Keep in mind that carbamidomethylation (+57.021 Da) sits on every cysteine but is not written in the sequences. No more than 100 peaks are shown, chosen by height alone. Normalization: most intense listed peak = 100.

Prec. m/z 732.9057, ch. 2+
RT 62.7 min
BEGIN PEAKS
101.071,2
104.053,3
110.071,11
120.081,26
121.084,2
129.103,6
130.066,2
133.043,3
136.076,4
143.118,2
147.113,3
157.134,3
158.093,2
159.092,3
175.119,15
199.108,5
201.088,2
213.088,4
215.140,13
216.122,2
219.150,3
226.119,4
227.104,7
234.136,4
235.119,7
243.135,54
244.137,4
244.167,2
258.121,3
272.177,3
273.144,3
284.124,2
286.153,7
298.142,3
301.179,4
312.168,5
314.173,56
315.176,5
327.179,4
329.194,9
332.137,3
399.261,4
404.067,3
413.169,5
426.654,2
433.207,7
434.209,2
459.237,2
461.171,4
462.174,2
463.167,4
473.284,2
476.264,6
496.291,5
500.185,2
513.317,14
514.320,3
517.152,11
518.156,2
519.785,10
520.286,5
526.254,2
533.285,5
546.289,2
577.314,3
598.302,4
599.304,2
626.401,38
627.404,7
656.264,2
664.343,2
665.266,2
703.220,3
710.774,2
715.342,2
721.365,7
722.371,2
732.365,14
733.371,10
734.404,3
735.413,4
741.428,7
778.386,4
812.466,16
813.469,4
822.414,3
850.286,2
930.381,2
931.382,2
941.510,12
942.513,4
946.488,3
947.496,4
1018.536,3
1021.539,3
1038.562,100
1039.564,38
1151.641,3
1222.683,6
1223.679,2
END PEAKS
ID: LEALPEADLPQLR (secure, 99%)
Mods: none; Error: -1.1 ppm; Intensity explained: 62%; Backbone bonds with an ion: 9 of 12; Source protein: Insulin-like growth factor-binding protein complex acid labile subunit (IGFALS, A0A6J2ELT7); Protein positions: 544-556; Precursor neutral mass: 1463.797 Da
Peaks accounted for:
y9: 1038.562
b3: 314.173
b2: 243.135
y5: 626.401
y9 13C: 1039.564
y7: 812.466
y1: 175.119
y4: 513.317
a2: 215.140
y8: 941.510
y9^2: 519.785
y6: 741.428
y5 13C: 627.404
internal PE: 227.104
y11: 1222.683
internal PE-28: 199.108
internal PEAD: 413.169
y4-17: 496.291
b3 13C: 315.176
y9^2 13C: 520.286
y7 13C: 813.469
y8 13C: 942.513
internal PQ: 226.119
b2 13C: 244.137
y9-17: 1021.539
y10: 1151.641
internal PEA: 298.142
y4 13C: 514.320
y11 13C: 1223.679
internal EA: 201.088
imm. Q: 101.071
y1-17: 158.093
internal PEADL: 526.254

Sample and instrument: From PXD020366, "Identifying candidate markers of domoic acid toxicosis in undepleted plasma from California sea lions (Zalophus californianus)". Origin (species): Zalophus californianus. Digestion: trypsin. The mass spectrometer used for acquisition was Orbitrap Fusion Lumos.